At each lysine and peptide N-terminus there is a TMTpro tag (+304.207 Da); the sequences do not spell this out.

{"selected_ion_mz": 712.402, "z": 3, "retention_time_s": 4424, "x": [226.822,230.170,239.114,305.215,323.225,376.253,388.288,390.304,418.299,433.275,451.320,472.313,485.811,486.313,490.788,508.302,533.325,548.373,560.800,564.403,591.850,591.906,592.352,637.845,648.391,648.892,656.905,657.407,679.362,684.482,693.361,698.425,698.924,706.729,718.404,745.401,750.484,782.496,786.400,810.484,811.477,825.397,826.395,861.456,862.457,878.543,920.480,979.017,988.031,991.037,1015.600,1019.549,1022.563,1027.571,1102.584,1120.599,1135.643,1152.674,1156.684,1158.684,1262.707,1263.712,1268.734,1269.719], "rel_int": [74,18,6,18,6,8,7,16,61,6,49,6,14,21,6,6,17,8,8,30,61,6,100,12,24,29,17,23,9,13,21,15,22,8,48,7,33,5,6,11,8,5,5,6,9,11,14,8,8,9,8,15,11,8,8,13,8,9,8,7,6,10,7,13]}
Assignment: IDGQW(+15.99)VTHQWLK - high, 90%
Monoisotopic mass: 2134.1821 Da; Intensity explained: 36%; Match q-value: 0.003; Stretches of unproven order: G3-Q4
Assigned peaks:
* 305.22 = intact tag
* 390.30 = a1
* 418.30 = b1
* 451.32 = y1
* 508.30 = y5^2
* 533.33 = b2
* 564.40 = y2
* 693.36 = b9^2
* 706.73 = prec-NH3^3
* 718.40 = b4
* 750.48 = y3
* 786.40 = b10^2
* 878.54 = y4
* 920.48 = b5
* 1015.60 = y5
* 1019.55 = b6
* 1102.58 = b7-H2O
* 1120.60 = b7

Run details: Protease for the digest: trypsin. Measurements were performed with Orbitrap Fusion Lumos as the instrument.